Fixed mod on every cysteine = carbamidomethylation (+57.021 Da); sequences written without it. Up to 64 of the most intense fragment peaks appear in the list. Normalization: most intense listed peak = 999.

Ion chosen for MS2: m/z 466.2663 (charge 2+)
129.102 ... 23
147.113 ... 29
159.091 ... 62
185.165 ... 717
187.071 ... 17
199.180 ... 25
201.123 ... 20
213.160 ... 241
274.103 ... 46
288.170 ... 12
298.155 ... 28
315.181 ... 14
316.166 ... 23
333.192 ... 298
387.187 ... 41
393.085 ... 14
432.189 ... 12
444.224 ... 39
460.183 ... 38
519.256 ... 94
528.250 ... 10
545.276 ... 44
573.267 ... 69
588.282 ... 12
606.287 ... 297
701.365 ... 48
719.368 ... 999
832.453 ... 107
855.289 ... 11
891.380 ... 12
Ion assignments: 129.10 is y1-H2O, 147.11 is y1, 159.09 is imm W, 185.17 is a2, 187.07 is int GE, 201.12 is int LS, 213.16 is b2, 274.10 is int SGE, 315.18 is y2-H2O, 316.17 is y2-NH3, 333.19 is y2, 387.19 is int LSGE, 444.22 is y3-H2O, 460.18 is int SGEW, 519.26 is y4, 588.28 is y5-H2O, 606.29 is y5, 701.37 is y6-H2O, 719.37 is y6, 832.45 is y7
Rank 1: VILSGEWK
Chance of being right: 0.99
PTMs: none
Calculated mass: 930.5175 Da
Error: +0.6 ppm
Backbone bonds with an ion: 6 of 7
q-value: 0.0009
Precursor neutral mass: 930.518 Da
Order not fixed by the main ion series: G5-E6

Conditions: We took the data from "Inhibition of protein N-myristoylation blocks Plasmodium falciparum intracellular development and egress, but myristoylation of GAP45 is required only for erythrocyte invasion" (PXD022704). The sample was sourced from Plasmodium falciparum 3D7. Saponin-lysed parasites; YnMyr-labelled proteins clicked to AzTB biotin, neutravidin-enriched, reduced, alkylated, on-bead trypsin digested, StageTip desalted; nanoLC C18 50 cm, Q Exactive DDA HCD, label-free quantification. Sample conditions: strain: 3D7; material: schizont-stage parasites (saponin-lysed infected erythrocytes); treatment: vehicle (DMSO); time: 11 hours labelling, 34 to 45 hours post-invasion; medium: RPMI 1640 with Albumax II; extract: YnMyr-labelled proteins, neutravidin enriched. The sample was digested using trypsin. MS/MS acquired on Q Exactive.